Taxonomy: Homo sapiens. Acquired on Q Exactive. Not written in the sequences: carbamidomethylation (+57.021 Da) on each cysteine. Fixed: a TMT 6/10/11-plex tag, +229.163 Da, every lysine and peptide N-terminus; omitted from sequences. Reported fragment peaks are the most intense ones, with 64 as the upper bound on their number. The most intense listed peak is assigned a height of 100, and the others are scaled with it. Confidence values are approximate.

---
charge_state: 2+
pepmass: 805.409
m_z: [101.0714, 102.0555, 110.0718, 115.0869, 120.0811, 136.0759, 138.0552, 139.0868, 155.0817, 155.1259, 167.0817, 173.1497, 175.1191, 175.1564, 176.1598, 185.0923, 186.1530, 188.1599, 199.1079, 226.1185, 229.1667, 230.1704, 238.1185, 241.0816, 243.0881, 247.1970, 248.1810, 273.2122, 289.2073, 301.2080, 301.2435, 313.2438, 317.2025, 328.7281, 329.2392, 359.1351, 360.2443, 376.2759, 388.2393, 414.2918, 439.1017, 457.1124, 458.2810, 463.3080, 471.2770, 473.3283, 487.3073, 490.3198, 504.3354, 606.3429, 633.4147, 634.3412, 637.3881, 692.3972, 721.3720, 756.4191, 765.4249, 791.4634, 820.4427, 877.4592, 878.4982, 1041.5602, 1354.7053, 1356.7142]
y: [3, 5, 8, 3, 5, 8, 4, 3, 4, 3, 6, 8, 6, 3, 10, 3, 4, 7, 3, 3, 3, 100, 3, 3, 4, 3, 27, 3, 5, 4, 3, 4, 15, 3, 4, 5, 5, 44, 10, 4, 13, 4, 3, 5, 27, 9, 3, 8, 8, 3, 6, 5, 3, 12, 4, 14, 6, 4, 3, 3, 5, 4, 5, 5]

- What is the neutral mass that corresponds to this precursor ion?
  The calculation (m/z − 1.00728) × 2 returns 1608.803 Da.

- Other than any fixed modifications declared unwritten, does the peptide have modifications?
  Reportable modification: yes; phosphorylation on T3.

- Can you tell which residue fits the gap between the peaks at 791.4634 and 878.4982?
  The gap comes to 87.0348. The residue that fits is serine (S), residue mass 87.0320.

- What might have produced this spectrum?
  SAT(ph)YSVGMQK
Chance of being right: 99%

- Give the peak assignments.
  y1	376.2759
y2	504.3354
y4	692.3972
y5	791.4634
y6	878.4982
y7	1041.5602
b1	317.2025
b2	388.2393
y2-NH3	487.3073
b3-H3PO4	471.2770
b4-H3PO4	634.3412
b5-H3PO4	721.3720
b6-H3PO4	820.4427
b7-H3PO4	877.4592
a1	289.2073
a2	360.2443
prec-H3PO4++	756.4191
imm. Q	101.0714
imm. Y	136.0759
tag ion	230.1704

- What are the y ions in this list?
  y1, y2, y4, y5, y6 and y7.

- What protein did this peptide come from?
  Putative rhophilin-2-like protein RHPN2P1 (RHPN2P1, A8MT19), residues 501 to 510; the same sequence is also encoded elsewhere (other genes: 1).